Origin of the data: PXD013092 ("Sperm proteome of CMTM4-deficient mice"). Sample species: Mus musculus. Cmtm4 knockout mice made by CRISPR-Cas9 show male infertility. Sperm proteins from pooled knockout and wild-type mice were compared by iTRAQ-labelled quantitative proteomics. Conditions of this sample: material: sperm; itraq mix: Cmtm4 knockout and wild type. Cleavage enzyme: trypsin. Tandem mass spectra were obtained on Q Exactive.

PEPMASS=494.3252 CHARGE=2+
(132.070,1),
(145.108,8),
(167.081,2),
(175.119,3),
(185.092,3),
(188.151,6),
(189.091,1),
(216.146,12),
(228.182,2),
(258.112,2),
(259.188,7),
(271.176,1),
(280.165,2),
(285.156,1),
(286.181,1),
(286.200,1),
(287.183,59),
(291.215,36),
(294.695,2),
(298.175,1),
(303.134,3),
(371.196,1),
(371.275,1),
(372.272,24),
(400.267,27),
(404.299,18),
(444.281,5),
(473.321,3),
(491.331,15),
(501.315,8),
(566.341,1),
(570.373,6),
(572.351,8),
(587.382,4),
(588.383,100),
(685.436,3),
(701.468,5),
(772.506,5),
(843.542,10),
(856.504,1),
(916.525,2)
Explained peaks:
y(1)+ +K[iTRAQ4plex]: 291.215
y(2)+ +I: 404.299
y(3)+ +S: 491.331
y(4)+ +P: 588.383
y(4)++: 294.695
y(5)+ +I: 701.468
y(6)+ +A: 772.506
b(1)+ +[iTRAQ4plex]-A: 216.146
b(2)+ +A: 287.183
b(3)+ +I: 400.267
y(3)-H2O+: 473.321
y(4)-H2O+: 570.373
y(4)-NH3++: 286.181
b(5)-H2O+: 566.341
a(1)+: 188.151
a(2)+: 259.188
a(3)+: 372.272
internal PS-H2O: 167.081
internal PS: 185.092
internal IPS-H2O: 280.165
internal IPS: 298.175
intact tag: 145.108
Matches:
#1 [iTRAQ4plex]-AAIPSIK[iTRAQ4plex] (confidence 99%)
Precursor mass error: -1.0 ppm
Explained intensity: 86%
Cleavages seen: 6 of 6
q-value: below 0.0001
Taxon: Mus musculus
Measured neutral mass: 986.636 Da